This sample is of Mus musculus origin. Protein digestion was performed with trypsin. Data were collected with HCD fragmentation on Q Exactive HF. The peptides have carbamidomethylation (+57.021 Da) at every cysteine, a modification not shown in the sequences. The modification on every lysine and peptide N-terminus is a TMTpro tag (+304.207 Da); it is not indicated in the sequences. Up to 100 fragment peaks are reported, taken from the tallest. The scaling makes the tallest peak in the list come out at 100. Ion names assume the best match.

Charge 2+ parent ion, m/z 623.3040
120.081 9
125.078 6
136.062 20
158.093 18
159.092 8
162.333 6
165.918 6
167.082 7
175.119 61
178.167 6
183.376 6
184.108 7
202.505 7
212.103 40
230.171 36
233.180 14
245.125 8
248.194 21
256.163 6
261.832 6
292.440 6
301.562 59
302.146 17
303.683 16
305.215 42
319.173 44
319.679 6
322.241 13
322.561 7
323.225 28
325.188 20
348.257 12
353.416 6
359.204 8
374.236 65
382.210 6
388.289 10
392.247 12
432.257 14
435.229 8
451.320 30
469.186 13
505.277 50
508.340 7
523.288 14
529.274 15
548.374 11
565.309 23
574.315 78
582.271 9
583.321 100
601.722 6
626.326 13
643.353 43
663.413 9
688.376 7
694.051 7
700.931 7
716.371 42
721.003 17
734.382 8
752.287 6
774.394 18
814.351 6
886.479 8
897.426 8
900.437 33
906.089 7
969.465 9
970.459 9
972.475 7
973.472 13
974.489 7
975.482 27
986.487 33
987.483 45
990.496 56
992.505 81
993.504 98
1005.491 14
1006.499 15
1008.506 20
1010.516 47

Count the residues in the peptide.
It has 8 residues.

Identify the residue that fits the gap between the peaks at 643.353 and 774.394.
The spacing of 131.041 matches methionine (M), whose residue mass is 131.040.

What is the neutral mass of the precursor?
From (m/z − 1.00728) × 2 we get 1244.593 Da.

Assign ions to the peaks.
- y1, 175.119
- y3, 319.173
- y4, 432.257
- y6, 643.353
- y7, 774.394
- b4, 814.351
- y1-NH3, 158.093
- y2-NH3, 245.125
- y3-NH3, 302.146
- y5-NH3, 529.274
- y6-NH3, 626.326
- b2-H3PO4, 505.277
- b4-H3PO4, 716.371
- b6-H3PO4, 886.479
- p-H3PO4++, 574.315
- internal PNL, 325.188
- internal PNLG, 382.210
- intact tag, 305.215

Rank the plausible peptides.
S[Phospho]MPNLGSR (99%)

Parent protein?
Adhesion G protein-coupled receptor L3 (Adgrl3, Q80TS3), residues 1485 to 1492.

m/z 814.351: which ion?
m/z 814.351, ion b4, the first 4 residues (SMPN), charge 1+.